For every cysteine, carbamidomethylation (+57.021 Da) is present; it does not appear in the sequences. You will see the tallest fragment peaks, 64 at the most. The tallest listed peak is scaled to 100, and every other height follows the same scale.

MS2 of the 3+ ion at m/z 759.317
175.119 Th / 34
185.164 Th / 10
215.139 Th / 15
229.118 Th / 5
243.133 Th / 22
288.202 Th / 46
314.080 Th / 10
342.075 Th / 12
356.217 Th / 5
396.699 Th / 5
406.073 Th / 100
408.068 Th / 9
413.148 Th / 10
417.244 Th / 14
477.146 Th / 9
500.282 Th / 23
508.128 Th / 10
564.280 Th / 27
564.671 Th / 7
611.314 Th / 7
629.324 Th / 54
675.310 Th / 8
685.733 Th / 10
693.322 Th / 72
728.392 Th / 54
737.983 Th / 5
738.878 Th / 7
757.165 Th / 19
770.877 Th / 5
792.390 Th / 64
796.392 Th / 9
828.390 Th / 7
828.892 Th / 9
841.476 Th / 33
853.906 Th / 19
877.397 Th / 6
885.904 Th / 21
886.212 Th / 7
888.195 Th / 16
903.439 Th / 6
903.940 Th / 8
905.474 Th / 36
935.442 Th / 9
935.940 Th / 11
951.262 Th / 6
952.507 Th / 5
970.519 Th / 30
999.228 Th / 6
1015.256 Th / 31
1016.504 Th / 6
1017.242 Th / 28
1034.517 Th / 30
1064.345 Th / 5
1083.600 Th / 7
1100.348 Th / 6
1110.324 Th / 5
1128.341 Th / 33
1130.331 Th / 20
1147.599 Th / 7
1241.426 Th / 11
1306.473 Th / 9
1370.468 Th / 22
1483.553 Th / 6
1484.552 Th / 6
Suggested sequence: CDMVDDEELLELVEMEIR with a calcium ion in place of two protons (+37.947 Da); the site is not settled
Conf.: 35%
Also possible: something unlisted (65%)
Peak labels: y(1) (175.12) | y(2) (288.20) | y(3) (417.24) | y(12) 2+ (770.88) | y(13) 2+ (828.39) | y(13) 2+ M+1 (828.89) | y(14)-NH3 2+ (877.40) | y(14) 2+ (885.90) | y(15) 2+ (935.44) | y(15) 2+ M+1 (935.94)

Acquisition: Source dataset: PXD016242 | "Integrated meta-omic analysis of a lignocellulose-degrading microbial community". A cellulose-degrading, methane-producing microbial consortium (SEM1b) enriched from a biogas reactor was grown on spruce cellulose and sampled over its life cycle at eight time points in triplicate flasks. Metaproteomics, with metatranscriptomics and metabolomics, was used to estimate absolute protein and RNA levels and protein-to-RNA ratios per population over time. The proteins were cleaved with trypsin. Mass spectrometer: Q Exactive. Fragmentation method: HCD.